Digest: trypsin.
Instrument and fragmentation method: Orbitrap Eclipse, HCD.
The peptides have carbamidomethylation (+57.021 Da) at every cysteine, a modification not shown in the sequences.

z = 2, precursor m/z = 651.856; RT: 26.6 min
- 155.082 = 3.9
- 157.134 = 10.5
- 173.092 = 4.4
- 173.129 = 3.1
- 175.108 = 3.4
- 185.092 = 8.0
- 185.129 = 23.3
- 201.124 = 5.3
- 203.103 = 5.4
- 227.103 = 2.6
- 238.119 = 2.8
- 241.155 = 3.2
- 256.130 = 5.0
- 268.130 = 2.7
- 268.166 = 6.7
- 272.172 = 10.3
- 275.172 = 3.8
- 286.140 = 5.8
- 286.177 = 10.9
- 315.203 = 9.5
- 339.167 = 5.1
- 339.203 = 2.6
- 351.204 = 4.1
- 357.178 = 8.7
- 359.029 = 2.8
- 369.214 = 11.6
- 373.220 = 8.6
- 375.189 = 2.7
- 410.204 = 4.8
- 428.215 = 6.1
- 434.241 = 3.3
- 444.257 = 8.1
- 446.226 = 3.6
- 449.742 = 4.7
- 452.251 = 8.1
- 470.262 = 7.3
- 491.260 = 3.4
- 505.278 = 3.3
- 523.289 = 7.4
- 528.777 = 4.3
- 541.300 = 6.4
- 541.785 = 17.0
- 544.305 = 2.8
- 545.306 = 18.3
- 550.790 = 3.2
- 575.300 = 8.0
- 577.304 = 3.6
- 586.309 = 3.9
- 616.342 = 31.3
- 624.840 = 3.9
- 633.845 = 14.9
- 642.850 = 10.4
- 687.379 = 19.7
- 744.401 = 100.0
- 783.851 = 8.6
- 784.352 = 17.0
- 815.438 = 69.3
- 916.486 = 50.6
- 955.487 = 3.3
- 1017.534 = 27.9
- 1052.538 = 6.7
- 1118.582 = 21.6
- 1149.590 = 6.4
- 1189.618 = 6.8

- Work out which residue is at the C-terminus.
  Arginine, written R.

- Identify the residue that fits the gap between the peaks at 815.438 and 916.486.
  The spacing comes out at 101.048. That corresponds to threonine (T), residue mass 101.048.

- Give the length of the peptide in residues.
  It has 14 residues.

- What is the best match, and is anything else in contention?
  IATTTAGAATATPR
Posterior probability: 0.99

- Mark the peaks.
  y8 (744.401), y9 (815.438), y10 (916.486), y11 (1017.534), b2 (185.129), y12 (1118.582), y5 (545.306), b4-H2O (369.214), b3 (286.177), a2 (157.134), p-H2O++ (642.850), y2 (272.172), y3 (373.220), y4 (444.257), internal-TT-H2O (185.092), b5-H2O (470.262), y13 (1189.618), b3-H2O (268.166), b6-H2O (541.300), internal-TT (203.103), y10-H2O++ (449.742), internal-AT (173.092), y13-H2O++ (586.309), internal-AT-H2O (155.082), internal-TT-CO (175.108), y12-H2O++ (550.790), internal-ATTT (375.189)

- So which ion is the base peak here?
  m/z 744.401, ion y8, the last 8 residues (GAATATPR), charge 1+.

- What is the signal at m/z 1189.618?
  The signal at m/z 1189.618 is annotated y13: the last 13 residues (ATTTAGAATATPR), charge 1+.

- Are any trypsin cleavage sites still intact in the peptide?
  No.